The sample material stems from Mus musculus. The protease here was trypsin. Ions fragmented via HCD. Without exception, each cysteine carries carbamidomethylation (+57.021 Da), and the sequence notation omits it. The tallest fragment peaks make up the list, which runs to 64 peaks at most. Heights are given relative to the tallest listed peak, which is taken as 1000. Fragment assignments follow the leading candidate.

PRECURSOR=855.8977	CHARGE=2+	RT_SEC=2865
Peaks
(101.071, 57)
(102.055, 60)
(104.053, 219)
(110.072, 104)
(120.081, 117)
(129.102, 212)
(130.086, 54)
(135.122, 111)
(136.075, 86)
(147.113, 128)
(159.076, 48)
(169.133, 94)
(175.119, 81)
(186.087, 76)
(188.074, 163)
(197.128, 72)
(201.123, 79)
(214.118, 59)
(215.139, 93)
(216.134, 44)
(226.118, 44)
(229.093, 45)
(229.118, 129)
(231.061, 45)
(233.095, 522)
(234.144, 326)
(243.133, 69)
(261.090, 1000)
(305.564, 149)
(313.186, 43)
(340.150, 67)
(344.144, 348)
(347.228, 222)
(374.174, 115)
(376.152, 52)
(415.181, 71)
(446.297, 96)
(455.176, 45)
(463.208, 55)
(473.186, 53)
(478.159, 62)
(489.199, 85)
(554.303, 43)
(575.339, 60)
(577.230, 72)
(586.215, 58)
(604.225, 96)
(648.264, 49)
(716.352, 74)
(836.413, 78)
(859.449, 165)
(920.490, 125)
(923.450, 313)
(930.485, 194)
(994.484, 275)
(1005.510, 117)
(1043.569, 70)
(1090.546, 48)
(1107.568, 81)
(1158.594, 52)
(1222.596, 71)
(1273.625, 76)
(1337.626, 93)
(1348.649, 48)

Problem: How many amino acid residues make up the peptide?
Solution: A total of 15 residues.

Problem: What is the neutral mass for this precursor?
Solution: It comes to 1709.781 Da, via (m/z − 1.00728) × 2.

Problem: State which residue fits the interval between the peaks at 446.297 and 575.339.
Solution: The spacing of 129.042 matches glutamate (E), whose residue mass is 129.043.

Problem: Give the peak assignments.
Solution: 147.11 is y1; 234.14 is y2; 347.23 is y3; 446.30 is y4; 575.34 is y5; 836.41 is y7; 923.45 is y8; 994.48 is y9; 1107.57 is y10; 1222.60 is y11; 1337.63 is y12; 261.09 is b2; 374.17 is b3; 489.20 is b4; 604.23 is b5; 129.10 is y1-H2O; 130.09 is y1-NH3; 216.13 is y2-H2O; 859.45 is y8-CH4SO; 930.49 is y9-CH4SO; 1043.57 is y10-CH4SO; 1090.55 is y10-NH3; 1158.59 is y11-CH4SO; 1273.63 is y12-CH4SO; 586.22 is b5-H2O; 233.10 is a2; 159.08 is int(AS); 201.12 is int(IS); 215.14 is int(EI-CO); 229.12 is int(ID); 231.06 is int(DD); 243.13 is int(EI); 344.14 is int(IDD); 376.15 is int(M[Oxidation]EV); 415.18 is int(DDLA); 473.19 is int(EIDD); 478.16 is int(SNM[Oxidation]E); 102.06 is Imm-E; 104.05 is Imm-M

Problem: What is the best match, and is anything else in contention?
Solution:
  MEIDDLASNM[Oxidation]EVISK (0.99)

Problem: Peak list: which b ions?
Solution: b2, b3, b4 and b5.

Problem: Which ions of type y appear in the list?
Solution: y1, y2, y3, y4, y5, y7, y8, y9, y10, y11 and y12.

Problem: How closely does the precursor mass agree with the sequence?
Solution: Expected m/z 855.8999; deviation -2.5 ppm.

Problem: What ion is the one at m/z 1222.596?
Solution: The peak at m/z 1222.596 is assigned to y11, which represents the last 11 residues (DLASNMEVISK), charge 1+.